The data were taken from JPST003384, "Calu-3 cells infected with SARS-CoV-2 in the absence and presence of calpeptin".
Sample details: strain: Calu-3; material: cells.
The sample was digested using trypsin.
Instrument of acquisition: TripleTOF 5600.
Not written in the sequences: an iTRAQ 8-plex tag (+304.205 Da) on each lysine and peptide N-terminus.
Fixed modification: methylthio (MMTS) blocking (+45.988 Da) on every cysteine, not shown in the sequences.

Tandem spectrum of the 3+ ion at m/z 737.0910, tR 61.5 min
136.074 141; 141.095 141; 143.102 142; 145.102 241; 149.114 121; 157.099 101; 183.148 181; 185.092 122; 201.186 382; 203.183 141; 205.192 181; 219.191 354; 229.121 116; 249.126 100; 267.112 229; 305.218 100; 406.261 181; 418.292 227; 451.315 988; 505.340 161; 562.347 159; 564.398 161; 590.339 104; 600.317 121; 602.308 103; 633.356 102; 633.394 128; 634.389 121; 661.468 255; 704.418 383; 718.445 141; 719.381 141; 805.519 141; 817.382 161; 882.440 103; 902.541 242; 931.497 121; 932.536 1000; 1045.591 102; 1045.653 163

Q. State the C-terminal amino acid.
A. Residue: lysine (K).

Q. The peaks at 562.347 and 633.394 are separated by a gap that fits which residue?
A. Subtraction gives 71.047, which matches the residue mass of alanine (A) (71.037).

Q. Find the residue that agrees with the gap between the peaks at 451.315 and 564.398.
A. Gap: 113.083 | Match: leucine or isoleucine (L/I) | Residue mass: 113.084

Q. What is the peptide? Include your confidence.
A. TVGAALDILCPSGPIK [0.99]

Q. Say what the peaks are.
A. 157.099 VG internal, 185.092 PS internal, 229.121 LD internal, 406.261 b1, 451.315 y1, 562.347 b3, 564.398 y2, 633.394 b4, 661.468 y3, 704.418 b5, 805.519 y5, 932.536 b7